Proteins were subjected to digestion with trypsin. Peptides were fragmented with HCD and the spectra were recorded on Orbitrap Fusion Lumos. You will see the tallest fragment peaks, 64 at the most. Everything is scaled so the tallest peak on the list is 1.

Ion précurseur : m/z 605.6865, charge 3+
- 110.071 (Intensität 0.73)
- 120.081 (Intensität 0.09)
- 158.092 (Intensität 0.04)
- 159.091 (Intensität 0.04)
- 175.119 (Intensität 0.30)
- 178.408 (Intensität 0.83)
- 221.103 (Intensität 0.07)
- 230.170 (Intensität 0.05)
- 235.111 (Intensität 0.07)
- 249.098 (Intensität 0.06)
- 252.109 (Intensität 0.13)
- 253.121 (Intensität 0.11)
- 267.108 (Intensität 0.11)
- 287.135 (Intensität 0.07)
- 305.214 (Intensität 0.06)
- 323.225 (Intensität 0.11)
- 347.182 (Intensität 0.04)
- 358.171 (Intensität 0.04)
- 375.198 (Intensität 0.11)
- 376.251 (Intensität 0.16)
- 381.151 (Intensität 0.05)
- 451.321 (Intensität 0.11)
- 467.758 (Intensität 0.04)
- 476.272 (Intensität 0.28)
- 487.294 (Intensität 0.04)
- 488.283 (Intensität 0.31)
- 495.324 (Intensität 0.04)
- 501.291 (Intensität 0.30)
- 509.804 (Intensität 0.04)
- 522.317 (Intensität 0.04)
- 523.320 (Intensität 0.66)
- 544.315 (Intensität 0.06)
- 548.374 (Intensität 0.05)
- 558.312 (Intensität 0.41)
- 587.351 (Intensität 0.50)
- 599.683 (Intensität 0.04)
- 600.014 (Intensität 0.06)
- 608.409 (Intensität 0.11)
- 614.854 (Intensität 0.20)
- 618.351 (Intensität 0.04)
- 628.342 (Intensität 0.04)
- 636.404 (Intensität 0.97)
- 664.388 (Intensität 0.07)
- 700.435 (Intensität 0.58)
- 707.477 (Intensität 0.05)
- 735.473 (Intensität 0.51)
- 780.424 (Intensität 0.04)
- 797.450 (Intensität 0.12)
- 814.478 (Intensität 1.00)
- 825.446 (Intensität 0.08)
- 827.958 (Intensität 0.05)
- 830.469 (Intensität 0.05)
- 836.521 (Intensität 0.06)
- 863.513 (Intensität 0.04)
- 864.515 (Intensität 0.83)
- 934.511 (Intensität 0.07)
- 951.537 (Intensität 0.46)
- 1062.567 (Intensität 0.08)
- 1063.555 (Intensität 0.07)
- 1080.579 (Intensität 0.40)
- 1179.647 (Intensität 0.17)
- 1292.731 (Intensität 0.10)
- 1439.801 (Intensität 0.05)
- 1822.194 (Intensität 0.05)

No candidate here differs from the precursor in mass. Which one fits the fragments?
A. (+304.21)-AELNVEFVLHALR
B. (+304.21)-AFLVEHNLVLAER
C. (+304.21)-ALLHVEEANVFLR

(+304.21)-AFLVEHNLVLAER, candidate B. Matched ions (b and y): 3 for A, 21 for B and 3 for C.

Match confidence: very high
Labelled peaks:
ion	m/z
imm. H	110.071
imm. F	120.081
y1-NH3	158.092
y1	175.119
EH-H2O internal	249.098
HN internal	252.109
EH internal	267.108
y2-NH3	287.135
tag ion	305.214
y3-NH3	358.171
y3	375.198
b1	376.251
EHN internal	381.151
y8-NH3(2+)	467.758
y8(2+)	476.272
y4	488.283
a2	495.324
b6(2+)	501.291
b2	523.320
b7(2+)	558.312
y5	587.351
parent-H2O(3+)	599.683
parent-NH3(3+)	600.014
a3	608.409
b8(2+)	614.854
b3	636.404
b9(2+)	664.388
y6	700.435
a4	707.477
b4	735.473
y7-NH3	797.450
y7	814.478
a5	836.521
b5	864.515
y8-NH3	934.511
y8	951.537
y9-H2O	1062.567
y9-NH3	1063.555
y9	1080.579
y10	1179.647
y11	1292.731
y12	1439.801